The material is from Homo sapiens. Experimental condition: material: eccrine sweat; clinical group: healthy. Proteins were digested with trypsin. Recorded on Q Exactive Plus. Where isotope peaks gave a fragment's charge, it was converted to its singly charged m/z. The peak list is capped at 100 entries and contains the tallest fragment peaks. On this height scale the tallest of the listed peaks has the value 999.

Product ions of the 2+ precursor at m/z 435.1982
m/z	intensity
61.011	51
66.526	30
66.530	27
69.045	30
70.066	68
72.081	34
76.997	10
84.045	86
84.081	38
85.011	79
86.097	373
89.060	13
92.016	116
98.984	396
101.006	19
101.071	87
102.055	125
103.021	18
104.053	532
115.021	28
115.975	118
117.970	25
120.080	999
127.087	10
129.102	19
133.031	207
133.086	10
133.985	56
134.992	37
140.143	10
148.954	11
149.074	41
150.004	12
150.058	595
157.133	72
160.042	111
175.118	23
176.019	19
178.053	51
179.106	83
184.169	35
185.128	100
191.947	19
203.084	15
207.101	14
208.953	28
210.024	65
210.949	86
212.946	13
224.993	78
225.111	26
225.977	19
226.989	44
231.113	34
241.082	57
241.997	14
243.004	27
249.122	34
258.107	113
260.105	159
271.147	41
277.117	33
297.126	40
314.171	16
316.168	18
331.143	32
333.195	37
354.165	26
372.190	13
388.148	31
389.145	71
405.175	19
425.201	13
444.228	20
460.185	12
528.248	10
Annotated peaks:
y1 +M 150.058
y2 +F 297.126
b2 +LA 185.128
b3 +M 316.168
b4 +Q 444.228
a2 157.133
int. AM 203.084
int. EF-CO 249.122
int. QE 258.107
int. MQ 260.105
int. EF 277.117
int. AMQ 331.143
int. MQE 389.145
int. QEF 405.175
int. AMQE 460.185
immonium E-H2O 84.045
immonium L/I 86.097
immonium Q 101.071
immonium E 102.055
immonium M 104.053
immonium F 120.080
Likeliest peptide: LAMQEFM
Estimated probability: 90%
PTMs: none; Molecular formula: C38H60N8O11S2; Intensity explained: 58%; Bonds covered: 5 of 6; Measured neutral mass: 868.382 Da; Cleavage: one end was not made by the enzyme